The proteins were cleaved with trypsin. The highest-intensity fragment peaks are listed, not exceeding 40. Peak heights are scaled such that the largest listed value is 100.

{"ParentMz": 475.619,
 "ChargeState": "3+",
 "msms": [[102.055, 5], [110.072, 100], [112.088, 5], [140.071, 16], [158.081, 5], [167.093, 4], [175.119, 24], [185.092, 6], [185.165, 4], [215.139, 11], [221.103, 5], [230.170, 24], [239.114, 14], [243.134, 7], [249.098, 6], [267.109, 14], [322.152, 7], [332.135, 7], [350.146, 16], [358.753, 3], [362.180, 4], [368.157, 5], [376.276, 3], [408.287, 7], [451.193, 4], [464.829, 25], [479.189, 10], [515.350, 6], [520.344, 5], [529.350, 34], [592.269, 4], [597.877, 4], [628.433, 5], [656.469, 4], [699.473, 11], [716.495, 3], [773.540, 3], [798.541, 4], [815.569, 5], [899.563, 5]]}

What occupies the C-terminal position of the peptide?
Arginine (R).

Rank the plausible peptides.
#1 ETHEIVALK[TMT6plex]R, firm, 99%

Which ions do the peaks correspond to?
y1 (175.119); y4 (716.495); y4++ (358.753); y5 (815.569); y5++ (408.287); y6++ (464.829); y7++ (529.350); y8++ (597.877); b3 (368.157); y2-NH3 (515.350); y3-NH3 (628.433); y4-NH3 (699.473); y5-NH3 (798.541); y7-H2O++ (520.344); b3-H2O (350.146); b4-H2O (479.189); b5-H2O (592.269); a1 (102.055); EI-CO internal (215.139); TH-H2O internal (221.103); TH internal (239.114); EI internal (243.134); HE-H2O internal (249.098); HE internal (267.109); imm H (110.072); imm R-NH3 (112.088); intact tag (230.170)

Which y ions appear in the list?
y1, y4, y5, y6, y7 and y8.